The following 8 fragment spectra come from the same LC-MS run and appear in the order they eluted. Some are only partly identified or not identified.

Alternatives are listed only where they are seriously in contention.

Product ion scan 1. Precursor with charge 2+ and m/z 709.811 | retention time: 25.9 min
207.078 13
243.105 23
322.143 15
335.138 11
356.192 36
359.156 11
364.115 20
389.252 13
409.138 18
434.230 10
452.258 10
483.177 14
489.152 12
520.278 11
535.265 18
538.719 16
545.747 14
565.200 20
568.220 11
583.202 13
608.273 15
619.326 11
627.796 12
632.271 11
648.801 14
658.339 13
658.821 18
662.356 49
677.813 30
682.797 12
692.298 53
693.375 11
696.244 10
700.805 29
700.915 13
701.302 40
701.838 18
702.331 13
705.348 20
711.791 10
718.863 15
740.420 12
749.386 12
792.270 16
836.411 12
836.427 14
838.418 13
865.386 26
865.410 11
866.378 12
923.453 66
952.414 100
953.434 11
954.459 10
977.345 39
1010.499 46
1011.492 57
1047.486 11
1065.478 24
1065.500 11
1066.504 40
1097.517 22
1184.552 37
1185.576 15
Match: M[Oxidation]SSSSSSSSWLTR
ID confidence: 99%
Alternative assignments: none
Cleavages seen: 8 of 12
Annotated peaks: 207.078: a2, 389.252: y3, 409.138: b4, 565.200: b6-H2O, 583.202: b6, 662.356: y5, 677.813: precursor-CH4SO^2, 700.805: precursor-H2O^2, 701.302: precursor-NH3^2, 749.386: y6, 836.427: y7, 923.453: y8, 1010.499: y9, 1097.517: y10, 1184.552: y11

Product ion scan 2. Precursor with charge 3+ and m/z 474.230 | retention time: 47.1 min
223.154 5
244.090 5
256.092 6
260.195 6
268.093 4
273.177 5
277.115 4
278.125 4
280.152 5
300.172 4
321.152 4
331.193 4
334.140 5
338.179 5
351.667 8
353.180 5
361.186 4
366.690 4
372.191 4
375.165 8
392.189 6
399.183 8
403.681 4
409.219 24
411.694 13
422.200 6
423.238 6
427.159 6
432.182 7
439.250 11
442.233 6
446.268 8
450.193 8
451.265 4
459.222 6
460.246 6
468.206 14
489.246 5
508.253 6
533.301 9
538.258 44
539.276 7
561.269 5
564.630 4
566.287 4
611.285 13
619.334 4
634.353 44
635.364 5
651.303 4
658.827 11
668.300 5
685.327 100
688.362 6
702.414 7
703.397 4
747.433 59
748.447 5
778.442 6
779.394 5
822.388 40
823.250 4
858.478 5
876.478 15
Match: DITSS[Dehydrated]IHFEAYR
ID confidence: 30%
Alternative assignments: DIT[Dehydrated]SSIHFEAYR - 25%; D[Dehydrated]ITSSIHFEAYR - 20%; DITS[Dehydrated]SIHFEAYR - 15%
Annotated peaks, assuming the first: 321.152: y2-NH3, 338.179: y2, 392.189: y3-NH3, 399.183: b4-H2O, 409.219: y3, 411.694: y6^2, 468.206: b5-H2O, 538.258: y4, 668.300: y5-NH3, 685.327: y5, 822.388: y6

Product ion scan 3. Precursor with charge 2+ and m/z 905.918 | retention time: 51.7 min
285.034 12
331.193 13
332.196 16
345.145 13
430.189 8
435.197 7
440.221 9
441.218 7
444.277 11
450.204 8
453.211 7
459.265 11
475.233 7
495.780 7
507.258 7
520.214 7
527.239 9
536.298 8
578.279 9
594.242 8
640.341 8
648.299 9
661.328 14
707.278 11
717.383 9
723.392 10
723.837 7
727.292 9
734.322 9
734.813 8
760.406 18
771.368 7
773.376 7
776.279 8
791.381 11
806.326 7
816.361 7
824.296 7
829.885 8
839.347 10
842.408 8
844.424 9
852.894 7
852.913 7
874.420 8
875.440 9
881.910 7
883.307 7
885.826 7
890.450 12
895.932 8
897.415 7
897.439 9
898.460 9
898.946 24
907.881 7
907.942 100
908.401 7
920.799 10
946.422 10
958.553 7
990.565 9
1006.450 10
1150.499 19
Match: NETLGGTC[Trioxidation]LNVGC[Carbamidomethyl]IPSK
ID confidence: 35%
Alternative assignments: none
Annotated peaks: 331.193: y3, 345.145: b3, 440.221: b4-H2O, 444.277: y4, 661.328: y6, 760.406: y7, 824.296: b8, 874.420: y8, 897.415: precursor-NH3^2, 1150.499: b11

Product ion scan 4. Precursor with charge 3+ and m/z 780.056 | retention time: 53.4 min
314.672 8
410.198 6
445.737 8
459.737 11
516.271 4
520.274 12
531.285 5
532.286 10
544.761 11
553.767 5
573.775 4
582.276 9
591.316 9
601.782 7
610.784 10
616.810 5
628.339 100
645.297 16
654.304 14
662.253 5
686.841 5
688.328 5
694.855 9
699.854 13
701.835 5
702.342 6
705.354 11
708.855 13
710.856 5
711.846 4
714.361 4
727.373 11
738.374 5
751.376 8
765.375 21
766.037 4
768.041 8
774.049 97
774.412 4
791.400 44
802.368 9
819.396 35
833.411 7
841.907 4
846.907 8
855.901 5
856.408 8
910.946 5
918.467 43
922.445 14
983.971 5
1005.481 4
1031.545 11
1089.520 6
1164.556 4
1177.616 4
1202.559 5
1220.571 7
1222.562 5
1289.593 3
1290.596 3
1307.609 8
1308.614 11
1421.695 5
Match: KDLYANNVLSGGTT[Dehydrated]MYPGIADR
ID confidence: 75%
Alternative assignments: KDLYANNVLSGGT[Dehydrated]TMYPGIADR - 15%
Annotated peaks, assuming the first: 314.672: y6^2, 410.198: b7^2, 459.737: b8^2, 516.271: b9^2, 520.274: b4, 531.285: y5, 544.761: y10-H2O^2, 553.767: y10^2, 582.276: y11^2, 591.316: b5, 601.782: y12-H2O^2, 610.784: y12^2, 616.810: b12^2, 628.339: y6, 645.297: y13-H2O^2, 654.304: y13^2, 688.328: b6-NH3, 699.854: b14-H2O^2, 701.835: y14-H2O^2, 702.342: y14-NH3^2, 705.354: b6, 708.855: b14^2, 710.856: y14^2, 751.376: y15-H2O^2, 765.375: b15-H2O^2, 774.049: precursor-H2O^3, 791.400: y7, 802.368: b7-NH3, 819.396: b7, 846.907: b16-H2O^2, 855.901: b16^2, 856.408: b16^2 13C, 918.467: b8, 922.445: y8, 1005.481: y9, 1031.545: b9, 1202.559: y12-H2O, 1220.571: y12, 1289.593: y13-H2O, 1290.596: y13-H2O 13C, 1307.609: y13, 1308.614: y13 13C

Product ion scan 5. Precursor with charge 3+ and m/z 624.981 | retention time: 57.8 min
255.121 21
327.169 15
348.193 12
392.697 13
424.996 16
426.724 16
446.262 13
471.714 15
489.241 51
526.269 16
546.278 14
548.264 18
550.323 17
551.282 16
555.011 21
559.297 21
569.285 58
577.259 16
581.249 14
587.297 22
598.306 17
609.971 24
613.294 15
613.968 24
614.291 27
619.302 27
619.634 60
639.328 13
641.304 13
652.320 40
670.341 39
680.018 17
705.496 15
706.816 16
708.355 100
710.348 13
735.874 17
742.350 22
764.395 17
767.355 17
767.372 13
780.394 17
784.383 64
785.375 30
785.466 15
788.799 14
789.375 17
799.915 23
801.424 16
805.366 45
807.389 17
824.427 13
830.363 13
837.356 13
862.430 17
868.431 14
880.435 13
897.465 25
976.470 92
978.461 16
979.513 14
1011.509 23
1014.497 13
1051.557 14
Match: KDDPLTNLNT[Dehydrated]AFDVAEK
ID confidence: 40%
Alternative assignments: none
Annotated peaks: 392.697: b7^2, 446.262: y4, 551.282: b5-H2O, 619.302: precursor-NH3^3, 670.341: b6, 708.355: y6, 767.355: b7-NH3, 784.383: b7, 862.430: y8, 880.435: b8-NH3, 897.465: b8, 976.470: y9, 1011.509: b9

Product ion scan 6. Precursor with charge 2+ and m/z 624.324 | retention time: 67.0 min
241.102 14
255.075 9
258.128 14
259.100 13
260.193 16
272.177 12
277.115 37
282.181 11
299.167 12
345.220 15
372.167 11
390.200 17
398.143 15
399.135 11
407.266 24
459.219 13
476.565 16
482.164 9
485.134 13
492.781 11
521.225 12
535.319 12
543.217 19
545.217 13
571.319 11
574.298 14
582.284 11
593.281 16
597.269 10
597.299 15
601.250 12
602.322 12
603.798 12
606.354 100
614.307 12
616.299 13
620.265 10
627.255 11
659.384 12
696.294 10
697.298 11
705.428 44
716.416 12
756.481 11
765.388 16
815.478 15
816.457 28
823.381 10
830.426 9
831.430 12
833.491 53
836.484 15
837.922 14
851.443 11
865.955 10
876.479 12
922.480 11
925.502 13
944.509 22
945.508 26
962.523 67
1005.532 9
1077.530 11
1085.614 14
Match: [Delta:H(2)C(2)]-QMEQVAQFLK
ID confidence: 90%
Alternative assignments: none
Cleavages seen: 7 of 9
Annotated peaks: 258.128: a2, 260.193: y2, 299.167: int(QVA), 398.143: b3-NH3, 407.266: y3, 535.319: y4, 543.217: b4, 606.354: y5, 696.294: b6-NH3, 705.428: y6, 816.457: y7-NH3, 823.381: b7-H2O, 833.491: y7, 944.509: y8-H2O, 945.508: y8-NH3, 962.523: y8

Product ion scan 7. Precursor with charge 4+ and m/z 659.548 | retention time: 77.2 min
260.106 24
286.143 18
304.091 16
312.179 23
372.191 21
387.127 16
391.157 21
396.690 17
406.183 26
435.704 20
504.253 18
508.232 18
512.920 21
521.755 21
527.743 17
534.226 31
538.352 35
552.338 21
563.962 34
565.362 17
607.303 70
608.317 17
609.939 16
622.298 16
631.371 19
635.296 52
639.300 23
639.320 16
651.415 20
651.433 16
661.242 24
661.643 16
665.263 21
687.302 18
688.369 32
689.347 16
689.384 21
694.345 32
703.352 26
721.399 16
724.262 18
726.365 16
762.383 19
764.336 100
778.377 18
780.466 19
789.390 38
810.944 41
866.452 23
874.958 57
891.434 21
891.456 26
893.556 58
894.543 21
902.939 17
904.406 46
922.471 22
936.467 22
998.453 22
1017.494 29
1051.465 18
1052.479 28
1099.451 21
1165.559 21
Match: MVHN[Ammonia-loss]GIEYGDMQLIC[Carbamidomethyl]EAYHLMK
ID confidence: 35%
Alternative assignments: none
Annotated peaks: 512.920: y12^3, 607.303: a6, 635.296: b6, 639.320: y10^2, 694.345: y11-H2O^2, 703.352: y11^2, 762.383: y6, 764.336: b7, 891.434: y7, 1051.465: y8, 1099.451: b10

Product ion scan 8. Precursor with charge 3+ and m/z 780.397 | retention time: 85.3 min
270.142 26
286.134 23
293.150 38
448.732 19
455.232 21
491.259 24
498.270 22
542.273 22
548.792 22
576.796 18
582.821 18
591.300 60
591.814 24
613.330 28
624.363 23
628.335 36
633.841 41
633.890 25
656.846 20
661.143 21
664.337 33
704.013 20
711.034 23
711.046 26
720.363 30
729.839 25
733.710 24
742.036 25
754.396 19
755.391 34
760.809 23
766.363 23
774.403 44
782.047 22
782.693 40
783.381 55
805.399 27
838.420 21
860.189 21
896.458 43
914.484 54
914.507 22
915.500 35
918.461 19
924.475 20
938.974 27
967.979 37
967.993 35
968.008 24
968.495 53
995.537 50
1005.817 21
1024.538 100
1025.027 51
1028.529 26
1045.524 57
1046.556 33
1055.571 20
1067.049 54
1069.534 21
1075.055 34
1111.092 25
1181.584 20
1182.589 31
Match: VIHDNFGIVEGLMTTVHAITAT
ID confidence: 90%
Alternative assignments: none
Cleavages seen: 10 of 21
Annotated peaks: 448.732: b8^2, 498.270: b9^2, 591.300: b11^2, 613.330: y6, 766.363: b7-NH3, 774.403: precursor-H2O^3, 783.381: b7, 805.399: b15-H2O^2, 896.458: b8, 914.484: y9, 967.993: b18^2, 968.495: b18^2 13C, 995.537: b9, 1024.538: b19^2, 1045.524: y10, 1075.055: b20^2, 1181.584: b11

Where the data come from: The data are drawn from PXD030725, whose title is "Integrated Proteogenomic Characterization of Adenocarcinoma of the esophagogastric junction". Biological source: Homo sapiens. Proteomic and phosphoproteomic profiling of esophagogastric junction adenocarcinoma tumors and paired normal adjacent tissues from patients. The design supports tumor versus normal adjacent tissue comparisons and comparison of proteomic subtypes among tumors. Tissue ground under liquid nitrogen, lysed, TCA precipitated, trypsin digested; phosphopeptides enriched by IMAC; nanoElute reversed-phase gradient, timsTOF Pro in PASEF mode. Sample details: material: esophagogastric junction tissue. Enzyme used for proteolysis: trypsin.